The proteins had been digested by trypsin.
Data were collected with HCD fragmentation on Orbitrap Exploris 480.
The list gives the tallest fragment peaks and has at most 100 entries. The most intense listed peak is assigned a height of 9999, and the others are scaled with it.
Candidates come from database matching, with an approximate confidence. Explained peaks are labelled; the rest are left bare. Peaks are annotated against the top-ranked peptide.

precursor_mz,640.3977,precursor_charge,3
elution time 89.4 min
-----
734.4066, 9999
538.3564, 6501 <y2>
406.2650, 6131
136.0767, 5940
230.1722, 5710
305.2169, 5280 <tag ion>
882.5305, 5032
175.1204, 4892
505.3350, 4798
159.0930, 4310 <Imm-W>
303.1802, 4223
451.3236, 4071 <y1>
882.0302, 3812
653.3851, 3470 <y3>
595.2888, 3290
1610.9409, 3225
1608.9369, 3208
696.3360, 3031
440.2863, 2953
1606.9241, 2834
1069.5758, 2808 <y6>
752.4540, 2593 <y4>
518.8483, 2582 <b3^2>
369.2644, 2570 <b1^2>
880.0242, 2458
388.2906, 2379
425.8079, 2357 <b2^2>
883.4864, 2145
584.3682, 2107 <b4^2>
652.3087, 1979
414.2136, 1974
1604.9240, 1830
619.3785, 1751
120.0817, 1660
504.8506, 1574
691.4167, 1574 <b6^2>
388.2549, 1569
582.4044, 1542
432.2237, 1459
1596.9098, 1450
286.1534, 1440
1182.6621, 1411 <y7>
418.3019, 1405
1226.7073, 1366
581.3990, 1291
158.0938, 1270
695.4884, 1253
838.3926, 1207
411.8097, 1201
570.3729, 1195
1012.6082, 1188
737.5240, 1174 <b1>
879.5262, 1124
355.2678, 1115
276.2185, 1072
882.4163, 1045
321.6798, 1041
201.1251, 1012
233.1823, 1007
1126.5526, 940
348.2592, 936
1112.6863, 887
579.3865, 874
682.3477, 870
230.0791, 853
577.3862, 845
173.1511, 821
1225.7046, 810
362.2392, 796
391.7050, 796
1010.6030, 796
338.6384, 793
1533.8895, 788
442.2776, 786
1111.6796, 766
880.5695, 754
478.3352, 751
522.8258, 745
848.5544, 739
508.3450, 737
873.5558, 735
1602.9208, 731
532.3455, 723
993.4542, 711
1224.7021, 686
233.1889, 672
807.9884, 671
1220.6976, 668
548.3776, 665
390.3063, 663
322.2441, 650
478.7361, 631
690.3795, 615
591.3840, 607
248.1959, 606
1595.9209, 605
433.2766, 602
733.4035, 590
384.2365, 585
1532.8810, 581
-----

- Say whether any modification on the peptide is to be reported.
  Yes - a TMTpro tag on the N-terminus, a TMTpro tag on K1 and a TMTpro tag on K8.

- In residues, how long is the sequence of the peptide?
  8 amino acid residues.

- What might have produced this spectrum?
  (+304.21)-K(+304.21)IWMVDSK(+304.21) (99%)